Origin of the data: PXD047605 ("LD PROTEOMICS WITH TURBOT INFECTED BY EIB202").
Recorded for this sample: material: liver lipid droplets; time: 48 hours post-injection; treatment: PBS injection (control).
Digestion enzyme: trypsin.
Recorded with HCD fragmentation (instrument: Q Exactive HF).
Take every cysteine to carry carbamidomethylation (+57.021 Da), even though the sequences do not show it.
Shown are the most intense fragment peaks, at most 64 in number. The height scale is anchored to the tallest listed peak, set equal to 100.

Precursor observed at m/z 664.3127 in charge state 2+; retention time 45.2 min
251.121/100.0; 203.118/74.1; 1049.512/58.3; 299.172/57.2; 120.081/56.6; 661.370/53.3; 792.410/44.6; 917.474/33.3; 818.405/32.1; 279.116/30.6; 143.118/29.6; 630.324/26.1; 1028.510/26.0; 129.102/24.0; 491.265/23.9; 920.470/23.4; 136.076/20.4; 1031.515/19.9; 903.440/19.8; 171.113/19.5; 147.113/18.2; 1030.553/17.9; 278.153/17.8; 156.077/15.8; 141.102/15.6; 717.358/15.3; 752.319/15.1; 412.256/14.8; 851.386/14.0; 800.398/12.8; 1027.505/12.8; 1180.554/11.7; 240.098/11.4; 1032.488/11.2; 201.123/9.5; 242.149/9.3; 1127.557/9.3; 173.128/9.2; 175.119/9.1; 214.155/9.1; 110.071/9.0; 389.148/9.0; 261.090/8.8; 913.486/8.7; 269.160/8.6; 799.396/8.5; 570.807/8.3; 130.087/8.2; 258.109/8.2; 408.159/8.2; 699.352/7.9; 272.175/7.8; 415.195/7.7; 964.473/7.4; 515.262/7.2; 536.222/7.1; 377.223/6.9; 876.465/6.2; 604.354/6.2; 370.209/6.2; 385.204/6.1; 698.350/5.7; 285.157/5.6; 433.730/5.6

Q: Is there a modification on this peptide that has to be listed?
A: No modification to report.

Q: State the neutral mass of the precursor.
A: Mass (neutral) 1326.611 Da, computed as (m/z − 1.00728) × 2.

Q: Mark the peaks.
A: 147.113 is y1 +K | 278.153 is y2 +M | 377.223 is y3 +V | 491.265 is y4 +N | 604.354 is y5 +I | 661.370 is y6 +G | 792.410 is y7 +M | 920.470 is y8 +Q | 1049.512 is y9 +E | 1180.554 is y10 +M | 279.116 is b2 +FM | 408.159 is b3 +E | 536.222 is b4 +Q | 129.102 is y1-H2O | 130.087 is y1-NH3 | 903.440 is y8-NH3 | 1032.488 is y9-NH3 | 251.121 is a2 | 143.118 is internal GI-CO | 171.113 is internal GI | 240.098 is internal EQ-H2O | 258.109 is internal EQ | 261.090 is internal ME | 285.157 is internal GIN | 389.148 is internal MEQ | 120.081 is F immonium

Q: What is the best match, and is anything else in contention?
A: FMEQMGINVMK (prob. 0.99)
Looks chimeric with: LWDLTTGYTTR, charge 2, m/z 663.84; its peaks: 175.119 is y1 | 415.195 is b3 | 698.350 is y6 | 799.396 is y7 | 1027.505 is y9